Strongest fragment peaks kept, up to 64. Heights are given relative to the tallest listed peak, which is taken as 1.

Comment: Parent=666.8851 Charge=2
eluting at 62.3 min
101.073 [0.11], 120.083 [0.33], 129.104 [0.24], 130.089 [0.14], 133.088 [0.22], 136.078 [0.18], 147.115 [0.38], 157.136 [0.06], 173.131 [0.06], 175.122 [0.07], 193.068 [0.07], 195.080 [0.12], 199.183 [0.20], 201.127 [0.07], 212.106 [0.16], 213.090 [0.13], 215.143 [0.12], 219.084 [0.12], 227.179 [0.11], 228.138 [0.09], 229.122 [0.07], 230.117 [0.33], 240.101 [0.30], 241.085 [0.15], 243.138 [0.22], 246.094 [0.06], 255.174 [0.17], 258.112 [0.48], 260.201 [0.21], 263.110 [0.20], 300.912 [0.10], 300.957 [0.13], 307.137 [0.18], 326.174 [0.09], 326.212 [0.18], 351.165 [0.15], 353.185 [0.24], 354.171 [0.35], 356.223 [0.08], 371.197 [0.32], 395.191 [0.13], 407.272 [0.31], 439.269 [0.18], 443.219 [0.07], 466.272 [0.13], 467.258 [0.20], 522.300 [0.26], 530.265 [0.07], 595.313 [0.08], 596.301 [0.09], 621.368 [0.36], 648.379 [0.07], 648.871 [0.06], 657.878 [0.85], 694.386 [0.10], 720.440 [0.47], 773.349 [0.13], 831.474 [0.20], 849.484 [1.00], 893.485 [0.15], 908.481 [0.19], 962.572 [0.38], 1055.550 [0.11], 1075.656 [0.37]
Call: QELIEVVDFLK
Reliability: 0.99
PTMs: none
Molecular formula: C62H101N13O19
Calculated monoisotopic mass: 1331.7337 Da
Precursor error: +16.5 ppm
Explained intensity: 74%
Bonds covered: 9 of 10
From protein: ATP-dependent zinc metalloprotease FtsH (ftsH, A0A1D2KGM4)
Location: 182-192
Measured neutral mass: 1331.756 Da
Annotation: 849.484 = y7, 657.878 = prec-H2O^2+, 258.112 = b2, 720.440 = y6, 962.572 = y8, 147.115 = y1, 1075.656 = y9, 621.368 = y5, 354.171 = b3-NH3, 120.083 = F immonium, 230.117 = a2, 371.197 = b3, 407.272 = y3, 240.101 = b2-H2O, 522.300 = y4, 353.185 = b3-H2O, 129.104 = y1-H2O, 243.138 = internal EL, 260.201 = y2, 199.183 = internal LI-CO, 831.474 = y7-H2O, 467.258 = b4-NH3, 908.481 = b8-H2O, 241.085 = b2-NH3, 130.089 = y1-NH3, 466.272 = b4-H2O, 215.143 = internal EL-CO, 227.179 = internal LI, 101.073 = a1, 1055.550 = b9-H2O, 694.386 = b6-H2O, 596.301 = b5-NH3, 356.223 = internal ELI, 595.313 = b5-H2O, 201.127 = internal EV-CO, 443.219 = internal EVVD, 229.122 = internal EV

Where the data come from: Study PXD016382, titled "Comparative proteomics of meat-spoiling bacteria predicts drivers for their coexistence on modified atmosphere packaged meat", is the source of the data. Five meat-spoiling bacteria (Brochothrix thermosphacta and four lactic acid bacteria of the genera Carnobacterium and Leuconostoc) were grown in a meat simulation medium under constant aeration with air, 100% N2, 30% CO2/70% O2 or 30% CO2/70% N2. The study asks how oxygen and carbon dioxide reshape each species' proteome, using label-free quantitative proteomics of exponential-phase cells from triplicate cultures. Sample conditions: material: bacterial cells; medium: meat simulation medium; time: exponential growth phase. Digestion: trypsin. The instrument in this experiment was Q Exactive HF-X; ions were fragmented by HCD.